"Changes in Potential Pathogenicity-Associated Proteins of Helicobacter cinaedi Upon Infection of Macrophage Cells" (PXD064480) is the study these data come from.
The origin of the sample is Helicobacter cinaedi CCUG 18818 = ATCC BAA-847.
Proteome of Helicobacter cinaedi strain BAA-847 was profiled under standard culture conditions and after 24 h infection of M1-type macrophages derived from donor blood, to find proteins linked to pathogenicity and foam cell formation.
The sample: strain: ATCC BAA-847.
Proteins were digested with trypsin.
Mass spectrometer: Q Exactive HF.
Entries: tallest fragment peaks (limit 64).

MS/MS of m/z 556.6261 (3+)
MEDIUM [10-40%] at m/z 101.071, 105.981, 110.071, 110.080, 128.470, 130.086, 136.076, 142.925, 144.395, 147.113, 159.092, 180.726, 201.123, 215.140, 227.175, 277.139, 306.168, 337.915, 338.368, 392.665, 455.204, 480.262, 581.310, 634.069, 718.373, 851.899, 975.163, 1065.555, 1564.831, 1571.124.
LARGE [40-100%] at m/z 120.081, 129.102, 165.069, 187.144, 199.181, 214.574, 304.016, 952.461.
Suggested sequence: M[+15.9949]QTLLIFSHTFWK
Posterior probability: 0.99
Molecular formula: C80H118N18O19S; Share of listed intensity explained: 31%; Observed mass: 1666.856 Da; Order not shown by the fragments: M1-L5, I6-S8, F11-W12
Assigned peaks:
101.071,immonium Q
110.071,immonium H
120.081,immonium F
129.102,y1-H2O
130.086,y1-NH3
147.113,y1
159.092,immonium W
480.262,y3
581.310,y4
718.373,y5
1065.555,y8